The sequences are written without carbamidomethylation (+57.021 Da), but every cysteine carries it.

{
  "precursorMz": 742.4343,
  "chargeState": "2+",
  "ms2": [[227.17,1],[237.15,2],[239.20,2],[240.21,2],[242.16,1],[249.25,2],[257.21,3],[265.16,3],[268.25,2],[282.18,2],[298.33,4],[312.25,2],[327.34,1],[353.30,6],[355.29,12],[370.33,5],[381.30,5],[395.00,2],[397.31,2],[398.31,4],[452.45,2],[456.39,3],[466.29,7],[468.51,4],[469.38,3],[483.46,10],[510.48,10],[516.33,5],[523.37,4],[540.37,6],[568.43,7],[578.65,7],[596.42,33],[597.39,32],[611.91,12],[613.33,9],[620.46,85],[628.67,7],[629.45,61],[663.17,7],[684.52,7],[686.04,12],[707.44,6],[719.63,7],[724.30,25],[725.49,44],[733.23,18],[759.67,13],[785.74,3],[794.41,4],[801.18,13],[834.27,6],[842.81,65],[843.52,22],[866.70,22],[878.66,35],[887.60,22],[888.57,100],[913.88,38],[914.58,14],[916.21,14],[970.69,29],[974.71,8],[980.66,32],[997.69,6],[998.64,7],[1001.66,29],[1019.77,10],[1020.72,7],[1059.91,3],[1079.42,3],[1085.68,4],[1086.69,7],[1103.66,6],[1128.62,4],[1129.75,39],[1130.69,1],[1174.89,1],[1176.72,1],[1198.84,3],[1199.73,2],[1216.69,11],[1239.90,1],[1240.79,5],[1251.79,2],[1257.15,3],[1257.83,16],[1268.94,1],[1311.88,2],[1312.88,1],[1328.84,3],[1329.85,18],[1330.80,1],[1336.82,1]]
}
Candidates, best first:
* IIQQLYQSELIK[+8.0142]: secure
Chemical formula: C62[13C]6H114N14[15N]2O20; Mass error: +0.2 ppm; Cleavages seen: 11 of 11; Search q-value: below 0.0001; Residues whose order the peaks leave open: none
Peak assignments:
268.25	y2
327.34	a3
355.29	b3
381.30	y3
466.29	b4-NH3
483.46	b4
510.48	y4
568.43	a5
596.42	b5
620.46	y10-H2O^2
629.45	y10^2
686.04	y11^2
707.44	y6-H2O
725.49	y6
759.67	b6
887.60	b7
888.57	y7
974.71	b8
1001.66	y8
1085.68	b9-H2O
1086.69	b9-NH3
1103.66	b9
1129.75	y9
1130.69	y9 13C
1198.84	b10-H2O
1216.69	b10
1240.79	y10-NH3
1257.83	y10
1311.88	b11-H2O
1329.85	b11
1330.80	b11 13C

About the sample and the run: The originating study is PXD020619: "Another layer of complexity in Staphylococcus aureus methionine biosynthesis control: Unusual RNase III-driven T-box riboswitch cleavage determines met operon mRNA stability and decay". The analysed material came from Staphylococcus aureus subsp. aureus str. Newman. The proteins underwent trypsin digestion. Expect fragment mass errors of up to 0.5 m/z.